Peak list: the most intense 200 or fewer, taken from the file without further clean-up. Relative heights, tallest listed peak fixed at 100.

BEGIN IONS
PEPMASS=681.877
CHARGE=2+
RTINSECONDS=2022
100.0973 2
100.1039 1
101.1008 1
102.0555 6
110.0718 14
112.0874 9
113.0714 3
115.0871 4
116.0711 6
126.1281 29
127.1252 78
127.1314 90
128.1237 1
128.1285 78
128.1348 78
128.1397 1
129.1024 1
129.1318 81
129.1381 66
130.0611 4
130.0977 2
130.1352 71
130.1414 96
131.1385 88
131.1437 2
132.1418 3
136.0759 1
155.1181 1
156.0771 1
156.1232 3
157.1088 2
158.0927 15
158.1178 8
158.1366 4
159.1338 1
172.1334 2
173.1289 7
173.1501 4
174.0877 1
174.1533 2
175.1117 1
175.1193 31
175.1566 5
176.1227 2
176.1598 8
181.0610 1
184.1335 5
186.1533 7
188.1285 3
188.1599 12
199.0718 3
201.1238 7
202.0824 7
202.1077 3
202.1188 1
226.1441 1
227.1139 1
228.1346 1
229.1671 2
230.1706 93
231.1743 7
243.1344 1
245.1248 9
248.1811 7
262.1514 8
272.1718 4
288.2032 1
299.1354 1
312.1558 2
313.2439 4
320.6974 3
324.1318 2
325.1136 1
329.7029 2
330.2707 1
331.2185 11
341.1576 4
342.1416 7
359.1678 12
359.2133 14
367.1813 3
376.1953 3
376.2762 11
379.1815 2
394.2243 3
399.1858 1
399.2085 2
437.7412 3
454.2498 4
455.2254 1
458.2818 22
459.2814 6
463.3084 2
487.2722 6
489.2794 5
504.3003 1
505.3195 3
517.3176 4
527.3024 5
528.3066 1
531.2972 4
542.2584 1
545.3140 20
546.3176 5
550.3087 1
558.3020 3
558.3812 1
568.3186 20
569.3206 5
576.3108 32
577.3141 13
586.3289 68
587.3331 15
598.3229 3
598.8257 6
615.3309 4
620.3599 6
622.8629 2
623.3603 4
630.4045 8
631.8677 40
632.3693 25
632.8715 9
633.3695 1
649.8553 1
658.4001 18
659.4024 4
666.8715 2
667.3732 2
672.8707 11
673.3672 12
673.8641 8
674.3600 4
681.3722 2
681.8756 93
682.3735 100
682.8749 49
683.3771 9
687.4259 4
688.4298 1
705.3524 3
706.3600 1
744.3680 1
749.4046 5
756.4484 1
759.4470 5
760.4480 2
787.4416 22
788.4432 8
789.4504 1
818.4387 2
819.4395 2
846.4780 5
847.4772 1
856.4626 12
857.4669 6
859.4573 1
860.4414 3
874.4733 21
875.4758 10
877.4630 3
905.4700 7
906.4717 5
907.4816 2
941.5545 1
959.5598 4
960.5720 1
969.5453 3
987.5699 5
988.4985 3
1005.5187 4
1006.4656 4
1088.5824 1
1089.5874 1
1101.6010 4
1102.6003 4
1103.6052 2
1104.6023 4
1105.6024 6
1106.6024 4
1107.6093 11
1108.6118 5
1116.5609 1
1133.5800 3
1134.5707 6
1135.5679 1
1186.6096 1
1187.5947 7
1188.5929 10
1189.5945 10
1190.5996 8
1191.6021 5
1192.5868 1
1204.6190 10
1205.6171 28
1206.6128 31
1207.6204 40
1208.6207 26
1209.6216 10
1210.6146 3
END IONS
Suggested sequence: (tmt)-K(succ)SLESINSR
Confidence in the match: 90%
Competing matches: none close
Modified residues: a TMT 6/10/11-plex tag on the N-terminus and succinylation on K1
Calculated monoisotopic mass: 1361.7353 Da
Cleavages seen: 8 of 8
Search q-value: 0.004
Neutral mass: 1361.739 Da
Assigned peaks: y1 at 175.1193, y2 at 262.1514, y3 at 376.1953, y4 at 489.2794, y5 at 576.3108, y6 at 705.3524, y7 at 818.4387, y8 at 905.4700, b1 at 458.2818, b2 at 545.3140, b3 at 658.4001, b4 at 787.4416, b4^2+ at 394.2243, b5 at 874.4733, b5^2+ at 437.7412, b7 at 1101.6010, y1-H2O at 157.1088, y1-NH3 at 158.0927, y2-NH3 at 245.1248, y3-NH3 at 359.1678, y5-H2O at 558.3020, b2-H2O at 527.3024, b5-H2O at 856.4626, b6-H2O at 969.5453, a2 at 517.3176, a3 at 630.4045, a4 at 759.4470, a5 at 846.4780, parent-H2O^2+ at 672.8707, parent-NH3^2+ at 673.3672, parent^2+ at 681.8756, imm E at 102.0555, imm R-NH3 at 112.0874, whole tag at 230.1706, tag reporter at 126.1281, tag reporter at 127.1252, tag reporter at 127.1314, tag reporter at 128.1237, tag reporter at 128.1285, tag reporter at 128.1348, tag reporter at 128.1397, tag reporter at 129.1318, tag reporter at 129.1381, tag reporter at 130.1352, tag reporter at 130.1414, tag reporter at 131.1385, tag reporter at 131.1437, tag reporter iso1 at 132.1418, y1 iso1 at 176.1227, whole tag iso1 at 231.1743, b1 iso1 at 459.2814, b2-H2O iso1 at 528.3066, b2 iso1 at 546.3176, y5 iso1 at 577.3141, b3 iso1 at 659.4024, parent-NH3^2+ iso1 at 673.8641, parent-NH3^2+ iso2 at 674.3600, parent^2+ iso1 at 682.3735, parent^2+ iso2 at 682.8749, parent^2+ iso3 at 683.3771, y6 iso1 at 706.3600, a4 iso1 at 760.4480, b4 iso1 at 788.4432, b4 iso2 at 789.4504, y7 iso1 at 819.4395, a5 iso1 at 847.4772, b5-H2O iso1 at 857.4669, b5 iso1 at 875.4758, y8 iso1 at 906.4717, y8 iso2 at 907.4816, b7 iso1 at 1102.6003, b7 iso2 at 1103.6052

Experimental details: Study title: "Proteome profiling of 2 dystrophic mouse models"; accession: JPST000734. The sample material stems from Mus musculus. Muscle cryosections lysed in SDS, filter-aided digestion with trypsin, TMT10plex labelling, IPG-IEF pH 3.7-4.9 peptide fractionation; nanoLC C18 with DMSO/formic acid gradient, Q Exactive data-dependent top-5 HCD. Sample conditions: strain: C57BL/6 background; material: tibialis anterior muscle; health: mixed: healthy and Duchenne muscular dystrophy models; time: 16 weeks of age; multiplexed genotypes: wild type, mdx, mdx52 (3 mice each); fraction: IEF fraction 46. For digestion, trypsin was used. Note that the data were acquired on Q Exactive with HCD fragmentation.